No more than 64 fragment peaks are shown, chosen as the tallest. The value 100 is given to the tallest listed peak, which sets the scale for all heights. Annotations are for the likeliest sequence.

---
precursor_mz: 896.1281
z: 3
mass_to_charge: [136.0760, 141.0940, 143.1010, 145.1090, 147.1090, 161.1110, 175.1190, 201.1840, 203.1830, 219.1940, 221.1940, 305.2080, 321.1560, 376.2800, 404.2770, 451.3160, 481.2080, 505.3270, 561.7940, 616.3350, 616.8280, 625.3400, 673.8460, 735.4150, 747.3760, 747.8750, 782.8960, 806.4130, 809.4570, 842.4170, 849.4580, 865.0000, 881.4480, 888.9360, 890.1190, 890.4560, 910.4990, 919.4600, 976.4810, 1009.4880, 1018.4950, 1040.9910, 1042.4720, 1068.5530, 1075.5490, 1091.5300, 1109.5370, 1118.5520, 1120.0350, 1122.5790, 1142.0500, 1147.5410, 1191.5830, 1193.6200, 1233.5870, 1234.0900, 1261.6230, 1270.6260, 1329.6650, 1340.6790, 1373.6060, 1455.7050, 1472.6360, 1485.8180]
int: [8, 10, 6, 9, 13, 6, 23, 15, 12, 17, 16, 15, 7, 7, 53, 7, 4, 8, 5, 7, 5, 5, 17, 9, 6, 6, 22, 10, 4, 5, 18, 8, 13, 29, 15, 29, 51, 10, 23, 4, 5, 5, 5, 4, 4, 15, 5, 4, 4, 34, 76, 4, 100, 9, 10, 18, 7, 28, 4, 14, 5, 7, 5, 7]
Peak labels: 175.1190 y1+ +R | 809.4570 y7+ | 910.4990 y8+ +T | 1122.5790 y10+ +PD | 561.7940 y10++ | 1193.6200 y11+ +A | 1340.6790 y12+ +F | 1455.7050 y13+ +D | 806.4130 y14++ +R | 919.4600 y16++ +PE | 976.4810 y17++ +N | 1040.9910 y18++ +E | 1091.5300 y19++ +T | 1142.0500 y20++ +T | 404.2770 b1+ +[iTRAQ8plex]-V | 505.3270 b2+ +T | 735.4150 b4+ +TE | 849.4580 b5+ +N | 1075.5490 b7+ +PE | 616.3350 b8++ +R | 673.8460 b9++ +D | 747.3760 b10++ +F | 782.8960 b11++ +A | 888.9360 b13++ +PD | 1018.4950 b16++ +TGT | 1118.5520 b18++ +VT | 321.1560 y2-NH3+ | 1329.6650 b9-NH3+ | 1009.4880 b16-H2O++ | 1109.5370 b18-H2O++ | 376.2800 a1+ | 890.1190 p-H2O+++ | 890.4560 p-NH3+++ | 136.0760 imm. Y | 747.8750 b10++ isotope
Sequence: [iTRAQ8plex]-VTTENPERDFAPDTGTVTLYR (near certain)
Mods: an iTRAQ 8-plex tag on the N-terminus
Molecular formula: C110[13C]7H184N31[15N]O40
Mass error: +2.7 ppm
Share of listed intensity explained: 60%
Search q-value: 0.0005
Taxon: Phaeodactylum tricornutum
Observed mass: 2685.362 Da
Order taken from the database: P6-E7, P12-D13, G15-T16, V17-T18, L19-Y20

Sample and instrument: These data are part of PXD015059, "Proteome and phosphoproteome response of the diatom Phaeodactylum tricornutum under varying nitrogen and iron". Sample organism: Phaeodactylum tricornutum. Sample details: material: cells. The sample was digested using trypsin. Measurements were performed with LTQ Orbitrap Velos as the instrument.